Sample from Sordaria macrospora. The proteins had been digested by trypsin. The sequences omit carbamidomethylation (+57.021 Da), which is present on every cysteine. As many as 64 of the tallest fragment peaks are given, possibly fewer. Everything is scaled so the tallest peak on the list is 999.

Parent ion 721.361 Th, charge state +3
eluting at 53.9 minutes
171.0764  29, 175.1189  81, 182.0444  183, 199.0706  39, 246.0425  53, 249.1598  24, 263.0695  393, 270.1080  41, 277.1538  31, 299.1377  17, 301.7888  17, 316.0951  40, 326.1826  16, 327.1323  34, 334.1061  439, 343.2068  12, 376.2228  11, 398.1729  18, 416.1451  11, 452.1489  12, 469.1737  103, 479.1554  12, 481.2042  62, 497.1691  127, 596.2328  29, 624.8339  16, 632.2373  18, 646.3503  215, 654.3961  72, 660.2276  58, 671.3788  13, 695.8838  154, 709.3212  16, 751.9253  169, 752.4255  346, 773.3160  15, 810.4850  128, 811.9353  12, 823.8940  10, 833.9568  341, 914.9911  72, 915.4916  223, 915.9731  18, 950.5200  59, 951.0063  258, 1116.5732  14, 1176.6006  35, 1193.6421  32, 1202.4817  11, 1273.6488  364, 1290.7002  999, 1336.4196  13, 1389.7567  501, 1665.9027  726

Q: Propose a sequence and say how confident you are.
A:
#1 DM[+15.9949]AYYIVPPNGDRPLTPAR (99%)

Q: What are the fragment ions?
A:
1290.7002: y12
1665.9027: y15
1389.7567: y13
334.1061: b3
263.0695: b2
1273.6488: y12-NH3
751.9253: y14 2+
810.4850: y7
497.1691: b4
469.1737: a4
175.1189: y1
914.9911: y16 2+
654.3961: y6
481.2042: internal PPNGD
950.5200: y17 2+
660.2276: b5
270.1080: b3-CH4SO
316.0951: b3-H2O
199.0706: b2-CH4SO
1176.6006: y11-NH3
327.1323: internal YY
1193.6421: y11
277.1538: internal YI
596.2328: b5-CH4SO
249.1598: internal YI-CO
632.2373: a5
398.1729: internal AYY
299.1377: internal YY-CO
326.1826: y3-NH3
709.3212: b6-CH4SO
773.3160: b6
479.1554: b4-H2O
343.2068: y3
376.2228: internal YIV

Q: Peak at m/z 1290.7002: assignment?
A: The signal at m/z 1290.7002 corresponds to y12, namely the last 12 residues (PPNGDRPLTPAR), charge 1+.

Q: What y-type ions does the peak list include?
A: y1, y3, y6, y7, y11, y12, y13, y14, y15, y16 and y17.

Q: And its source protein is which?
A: P-loop containing nucleoside triphosphate hydrolase protein (SMACR_08099, A0A8S8ZKT5), residues 97 to 115.